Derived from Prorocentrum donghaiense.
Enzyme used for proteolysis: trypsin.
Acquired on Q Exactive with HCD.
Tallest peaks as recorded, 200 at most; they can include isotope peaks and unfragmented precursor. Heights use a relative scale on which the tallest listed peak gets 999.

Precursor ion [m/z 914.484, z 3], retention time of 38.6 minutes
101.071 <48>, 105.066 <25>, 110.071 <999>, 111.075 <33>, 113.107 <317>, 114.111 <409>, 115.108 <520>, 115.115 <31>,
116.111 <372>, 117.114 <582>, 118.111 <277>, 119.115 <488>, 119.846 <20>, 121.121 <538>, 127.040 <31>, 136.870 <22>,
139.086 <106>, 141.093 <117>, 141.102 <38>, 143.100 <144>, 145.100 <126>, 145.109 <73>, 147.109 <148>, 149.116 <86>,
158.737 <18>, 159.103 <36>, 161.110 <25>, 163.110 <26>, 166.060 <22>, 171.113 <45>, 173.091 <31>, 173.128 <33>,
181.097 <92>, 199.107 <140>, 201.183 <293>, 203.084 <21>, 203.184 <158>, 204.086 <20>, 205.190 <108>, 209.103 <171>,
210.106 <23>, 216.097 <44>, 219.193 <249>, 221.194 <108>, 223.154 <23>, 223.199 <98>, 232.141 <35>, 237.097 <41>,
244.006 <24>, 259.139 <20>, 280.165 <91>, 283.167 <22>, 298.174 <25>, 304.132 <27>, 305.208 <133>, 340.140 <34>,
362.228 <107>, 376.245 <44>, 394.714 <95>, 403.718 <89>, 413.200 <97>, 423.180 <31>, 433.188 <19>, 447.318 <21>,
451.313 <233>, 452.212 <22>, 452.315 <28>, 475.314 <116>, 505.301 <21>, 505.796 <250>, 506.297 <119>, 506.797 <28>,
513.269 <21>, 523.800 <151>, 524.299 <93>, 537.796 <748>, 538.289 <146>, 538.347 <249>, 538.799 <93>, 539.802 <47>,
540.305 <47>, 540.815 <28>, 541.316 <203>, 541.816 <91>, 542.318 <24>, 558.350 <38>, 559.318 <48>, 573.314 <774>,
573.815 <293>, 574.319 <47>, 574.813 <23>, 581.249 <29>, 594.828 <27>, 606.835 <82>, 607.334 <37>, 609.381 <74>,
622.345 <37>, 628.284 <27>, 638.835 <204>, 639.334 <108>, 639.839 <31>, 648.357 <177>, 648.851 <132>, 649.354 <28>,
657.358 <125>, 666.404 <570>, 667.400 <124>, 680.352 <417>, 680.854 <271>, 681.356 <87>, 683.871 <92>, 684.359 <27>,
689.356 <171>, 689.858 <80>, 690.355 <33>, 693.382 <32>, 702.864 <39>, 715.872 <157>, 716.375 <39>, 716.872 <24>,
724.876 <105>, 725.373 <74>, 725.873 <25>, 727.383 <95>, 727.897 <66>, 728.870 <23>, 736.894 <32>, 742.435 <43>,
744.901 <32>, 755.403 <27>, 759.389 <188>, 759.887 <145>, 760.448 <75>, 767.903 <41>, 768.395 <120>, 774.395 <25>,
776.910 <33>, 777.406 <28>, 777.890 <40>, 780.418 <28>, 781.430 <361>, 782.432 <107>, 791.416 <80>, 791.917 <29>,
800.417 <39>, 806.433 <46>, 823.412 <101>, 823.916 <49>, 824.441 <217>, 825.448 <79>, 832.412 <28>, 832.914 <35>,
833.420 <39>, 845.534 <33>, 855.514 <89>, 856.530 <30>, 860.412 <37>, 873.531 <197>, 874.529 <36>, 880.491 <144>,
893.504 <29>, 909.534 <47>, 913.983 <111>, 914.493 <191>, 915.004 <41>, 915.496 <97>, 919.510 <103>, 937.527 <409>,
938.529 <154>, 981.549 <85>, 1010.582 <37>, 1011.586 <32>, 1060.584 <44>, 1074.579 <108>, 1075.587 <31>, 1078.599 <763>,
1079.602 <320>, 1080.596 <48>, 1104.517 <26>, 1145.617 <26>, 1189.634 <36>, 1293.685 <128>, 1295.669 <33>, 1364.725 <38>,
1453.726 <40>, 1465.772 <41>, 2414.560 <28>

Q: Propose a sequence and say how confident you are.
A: (+304.21)-GLM(+15.99)TTIHAMTASQPTVDGASK(+304.21) (prob. 99%)

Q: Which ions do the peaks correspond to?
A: [(451.313, "y1"), (538.347, "y2"), (609.381, "y3"), (666.404, "y4"), (781.430, "y5"), (880.491, "y6"), (981.549, "y7"), (1078.599, "y8"), (1293.685, "y10"), (1364.725, "y11"), (1465.772, "y12"), (362.228, "b1"), (475.314, "b2"), (622.345, "b3"), (824.441, "b5"), (937.527, "b6"), (1074.579, "b7"), (537.796, "b7^2"), (1145.617, "b8"), (573.314, "b8^2"), (638.835, "b9^2"), (689.356, "b10^2"), (724.876, "b11^2"), (768.395, "b12^2"), (832.412, "b13^2"), (1060.584, "y8-H2O"), (1189.634, "y9-NH3"), (594.828, "y9-H2O^2"), (558.350, "b3-CH4SO"), (760.448, "b5-CH4SO"), (806.433, "b5-H2O"), (873.531, "b6-CH4SO"), (919.510, "b6-H2O"), (1010.582, "b7-CH4SO"), (680.352, "b10-H2O^2"), (715.872, "b11-H2O^2"), (759.389, "b12-H2O^2"), (823.412, "b13-H2O^2"), (447.318, "a2"), (909.534, "a6"), (171.113, "internal PT-CO"), (173.091, "internal TA"), (181.097, "internal PT-H2O"), (199.107, "internal PT"), (203.084, "internal AM"), (209.103, "internal HA"), (216.097, "internal SQ"), (280.165, "internal PTV-H2O"), (298.174, "internal PTV"), (304.132, "internal AMT"), (340.140, "internal HAM"), (413.200, "internal PTVD"), (101.071, "Q immonium"), (110.071, "H immonium"), (305.208, "tag ion"), (113.107, "reporter ion"), (114.111, "reporter ion"), (115.108, "reporter ion"), (115.115, "reporter ion"), (116.111, "reporter ion"), (117.114, "reporter ion"), (118.111, "reporter ion"), (119.115, "reporter ion"), (121.121, "reporter ion"), (111.075, "H immonium 13C"), (210.106, "internal HA 13C"), (452.315, "y1 13C"), (573.815, "b8^2 13C"), (574.319, "b8^2 13C2"), (639.334, "b9^2 13C"), (639.839, "b9^2 13C2"), (680.854, "b10-H2O^2 13C"), (681.356, "b10-H2O^2 13C2"), (689.858, "b10^2 13C"), (690.355, "b10^2 13C2"), (716.375, "b11-H2O^2 13C"), (716.872, "b11-H2O^2 13C2"), (725.373, "b11^2 13C"), (725.873, "b11^2 13C2"), (759.887, "b12-H2O^2 13C"), (782.432, "y5 13C"), (823.916, "b13-H2O^2 13C"), (825.448, "b5 13C"), (832.914, "b13^2 13C"), (833.420, "b13^2 13C2"), (874.529, "b6-CH4SO 13C"), (938.529, "b6 13C"), (1011.586, "b7-CH4SO 13C"), (1075.587, "b7 13C"), (1079.602, "y8 13C"), (1080.596, "y8 13C2")]

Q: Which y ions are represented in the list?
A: y1, y2, y3, y4, y5, y6, y7, y8, y10, y11 and y12.

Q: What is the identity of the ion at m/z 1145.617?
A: m/z 1145.617, ion b8, the first 8 residues (GLMTTIHA), charge 1+.

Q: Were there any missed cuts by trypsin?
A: It has none.